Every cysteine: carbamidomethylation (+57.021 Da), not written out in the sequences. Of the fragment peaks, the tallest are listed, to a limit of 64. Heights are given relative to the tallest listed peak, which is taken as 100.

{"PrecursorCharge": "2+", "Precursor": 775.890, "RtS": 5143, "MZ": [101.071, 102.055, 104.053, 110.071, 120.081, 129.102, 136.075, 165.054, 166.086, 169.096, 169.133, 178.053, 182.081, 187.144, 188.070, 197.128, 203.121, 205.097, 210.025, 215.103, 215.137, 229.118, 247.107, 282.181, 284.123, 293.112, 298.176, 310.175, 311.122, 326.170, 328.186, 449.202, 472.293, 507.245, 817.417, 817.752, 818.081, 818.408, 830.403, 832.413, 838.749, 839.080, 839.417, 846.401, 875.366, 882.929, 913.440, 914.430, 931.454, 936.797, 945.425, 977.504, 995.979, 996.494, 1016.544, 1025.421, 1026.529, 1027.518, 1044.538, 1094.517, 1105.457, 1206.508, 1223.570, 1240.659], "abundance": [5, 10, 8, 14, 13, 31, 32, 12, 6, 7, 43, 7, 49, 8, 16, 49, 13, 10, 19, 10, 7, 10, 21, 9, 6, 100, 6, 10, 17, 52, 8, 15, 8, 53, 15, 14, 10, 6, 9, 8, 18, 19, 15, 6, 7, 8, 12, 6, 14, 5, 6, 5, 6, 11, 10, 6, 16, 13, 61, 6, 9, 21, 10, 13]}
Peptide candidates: {"KVMIDNETLPVEY": "confident, 99%"}
Formula: C69H111N15O23S; Calculated mass: 1549.7698 Da; Backbone bonds with an ion: 6 of 12; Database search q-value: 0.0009; Species: Homo sapiens; Observed mass: 1549.765 Da; Order not fixed by the main ion series: K1-I4, D5-E7, P10-V11
Assigned peaks: 102.06 (Imm-E), 104.05 (Imm-M), 136.08 (Imm-Y), 182.08 (y1), 293.11 (y2-H2O), 311.12 (y2), 326.17 (int. PVE), 472.29 (b4), 507.25 (y4), 830.40 (b7), 832.41 (y7-H2O), 913.44 (b8-H2O), 914.43 (b8-NH3), 931.45 (b8), 1016.54 (a9), 1026.53 (b9-H2O), 1027.52 (b9-NH3), 1044.54 (b9), 1240.66 (b11)

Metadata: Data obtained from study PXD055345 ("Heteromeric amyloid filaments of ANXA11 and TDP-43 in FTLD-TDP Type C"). In terms of species, the sample is from Homo sapiens. Sample conditions: material: prefrontal cortex, sarkosyl-insoluble filament extract; clinical group: FTLD-TDP type C; extract: sarkosyl-insoluble, chymotrypsin digest; fraction: 1. The protease here was chymotrypsin. Instrument = Q Exactive Plus; fragmentation = HCD.